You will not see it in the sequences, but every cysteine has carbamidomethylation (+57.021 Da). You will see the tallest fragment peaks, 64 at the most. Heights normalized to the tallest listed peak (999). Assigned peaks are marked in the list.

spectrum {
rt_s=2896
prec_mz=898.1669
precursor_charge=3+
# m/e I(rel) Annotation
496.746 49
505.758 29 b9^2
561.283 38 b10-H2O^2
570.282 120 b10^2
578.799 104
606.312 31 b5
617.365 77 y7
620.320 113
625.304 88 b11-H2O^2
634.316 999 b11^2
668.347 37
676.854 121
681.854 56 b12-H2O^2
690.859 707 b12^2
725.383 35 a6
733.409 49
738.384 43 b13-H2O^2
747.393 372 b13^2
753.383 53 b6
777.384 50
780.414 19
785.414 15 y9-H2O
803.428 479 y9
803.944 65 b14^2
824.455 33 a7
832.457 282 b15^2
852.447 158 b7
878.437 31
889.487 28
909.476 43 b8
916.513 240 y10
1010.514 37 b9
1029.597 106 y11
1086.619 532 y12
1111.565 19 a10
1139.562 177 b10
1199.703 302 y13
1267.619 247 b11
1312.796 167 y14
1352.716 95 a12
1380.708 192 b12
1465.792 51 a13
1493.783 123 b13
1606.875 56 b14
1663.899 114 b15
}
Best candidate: (fo)-RLGHNFVGTEQILLGLIGEGTGIAAK
Confidence: 80%
Could also be: none of these [20%]

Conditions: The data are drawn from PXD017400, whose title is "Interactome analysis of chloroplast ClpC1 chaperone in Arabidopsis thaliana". The material is from Arabidopsis thaliana. Experimental condition: material: rosette leaf, StrepTactin affinity eluate. Digest: trypsin. The instrument was Q Exactive.